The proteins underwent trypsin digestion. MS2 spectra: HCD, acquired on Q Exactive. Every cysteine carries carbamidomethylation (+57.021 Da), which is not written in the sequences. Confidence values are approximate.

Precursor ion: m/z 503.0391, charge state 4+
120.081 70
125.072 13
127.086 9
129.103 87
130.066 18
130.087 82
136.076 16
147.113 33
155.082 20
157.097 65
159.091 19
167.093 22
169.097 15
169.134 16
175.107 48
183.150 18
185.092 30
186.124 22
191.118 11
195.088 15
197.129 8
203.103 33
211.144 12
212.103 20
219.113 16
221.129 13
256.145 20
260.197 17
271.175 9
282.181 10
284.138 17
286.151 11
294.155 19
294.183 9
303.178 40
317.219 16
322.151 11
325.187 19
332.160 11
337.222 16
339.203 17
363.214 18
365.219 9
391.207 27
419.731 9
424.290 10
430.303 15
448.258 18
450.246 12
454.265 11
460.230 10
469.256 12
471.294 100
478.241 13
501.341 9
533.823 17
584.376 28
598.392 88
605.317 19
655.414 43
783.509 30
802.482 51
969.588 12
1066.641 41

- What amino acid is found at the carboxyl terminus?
  The residue is lysine (K).

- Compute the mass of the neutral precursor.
  The expression (m/z − 1.00728) × 4 evaluates to 2008.127 Da.

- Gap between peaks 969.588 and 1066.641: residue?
  The observed gap, 97.053, agrees with the residue mass of proline (P), 97.053.

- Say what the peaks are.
  147.113 (y1), 260.197 (y2), 317.219 (y3), 430.303 (y4), 501.341 (y5), 598.392 (y6), 783.509 (y8), 969.588 (y9), 1066.641 (y10), 533.823 (y10++), 185.092 (b2), 478.241 (b5), 129.103 (y1-H2O), 130.087 (y1-NH3), 460.230 (b5-H2O), 157.097 (a2), 450.246 (a5), 282.181 (PAL internal), 294.155 (VGH internal), 339.203 (PALG internal), 365.219 (PGPL internal), 391.207 (PVGH internal), 469.256 (PWGK internal), 159.091 (Imm-W)

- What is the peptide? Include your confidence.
  * SPVGHPGPLTPWGKPALGLK, 0.99

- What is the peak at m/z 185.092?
  m/z 185.092 corresponds to b2, i.e. the first 2 residues (SP), charge 1+.

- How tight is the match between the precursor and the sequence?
  Against the calculated m/z of 503.0387, the error is +0.7 ppm.

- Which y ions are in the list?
  y1, y2, y3, y4, y5, y6, y8, y9 and y10.

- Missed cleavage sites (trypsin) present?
  No missed sites.